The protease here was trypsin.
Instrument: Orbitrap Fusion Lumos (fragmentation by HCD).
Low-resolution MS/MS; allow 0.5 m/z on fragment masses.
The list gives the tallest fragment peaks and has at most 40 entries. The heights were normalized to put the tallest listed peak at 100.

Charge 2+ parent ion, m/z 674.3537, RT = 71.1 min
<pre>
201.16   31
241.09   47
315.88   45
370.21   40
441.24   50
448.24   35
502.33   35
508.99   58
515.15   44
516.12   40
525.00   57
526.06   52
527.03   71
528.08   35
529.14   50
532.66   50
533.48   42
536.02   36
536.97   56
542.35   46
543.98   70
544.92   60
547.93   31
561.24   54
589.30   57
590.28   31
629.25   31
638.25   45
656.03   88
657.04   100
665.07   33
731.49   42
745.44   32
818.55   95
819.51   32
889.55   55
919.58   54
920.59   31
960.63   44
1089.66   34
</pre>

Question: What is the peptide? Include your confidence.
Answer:
* EEEAASGLLTSLK [99%]

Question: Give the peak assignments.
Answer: 241.09 b2-H2O, 448.24 y4, 561.24 y5, 731.49 y7, 818.55 y8, 819.51 y8 isotope, 889.55 y9, 960.63 y10, 1089.66 y11

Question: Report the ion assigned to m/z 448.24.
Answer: m/z 448.24 is labelled y4, which refers to the last 4 residues (TSLK), charge 1+.

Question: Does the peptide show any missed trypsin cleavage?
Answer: No, none.

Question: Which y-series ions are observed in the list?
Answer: y4, y5, y7, y8, y9, y10 and y11.